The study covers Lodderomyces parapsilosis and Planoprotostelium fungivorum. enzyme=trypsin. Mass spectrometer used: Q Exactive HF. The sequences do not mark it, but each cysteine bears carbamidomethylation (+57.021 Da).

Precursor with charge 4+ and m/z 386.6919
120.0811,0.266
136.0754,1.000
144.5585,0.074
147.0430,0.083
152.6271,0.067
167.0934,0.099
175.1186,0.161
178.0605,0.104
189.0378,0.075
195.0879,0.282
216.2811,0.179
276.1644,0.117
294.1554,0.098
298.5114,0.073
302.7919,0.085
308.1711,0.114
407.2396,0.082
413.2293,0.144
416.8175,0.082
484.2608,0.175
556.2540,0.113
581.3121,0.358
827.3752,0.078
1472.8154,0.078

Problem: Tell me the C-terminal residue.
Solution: Arginine (R).

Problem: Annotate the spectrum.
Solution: {"y(1) +R": 175.1186, "y(2) +T": 276.1644, "y(3) +H": 413.2293, "y(4) +A": 484.2608, "y(5) +P": 581.3121, "y(7) +DM": 827.3752, "internal GH-CO": 167.0934, "internal GH": 195.0879, "internal GHV": 294.1554, "internal LGH": 308.1711, "internal LGHV": 407.2396, "F immonium": 120.0811, "Y immonium": 136.0754}

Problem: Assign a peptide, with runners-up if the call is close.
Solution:
  YLGHVFDMPAHTR - 0.99

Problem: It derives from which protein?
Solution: Phosphatidylinositol N-acetylglucosaminyltransferase subunit C (PROFUN_03423, A0A2P6NWH3, Planoprotostelium fungivorum), residues 392 to 404; number of other genes with the same peptide: 2.

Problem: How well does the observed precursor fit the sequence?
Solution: The m/z should be 386.6923 in theory, so the error is -1.1 ppm.

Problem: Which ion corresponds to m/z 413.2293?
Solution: At m/z 413.2293 the ion is y(3), which denotes the last 3 residues (HTR), charge 1+.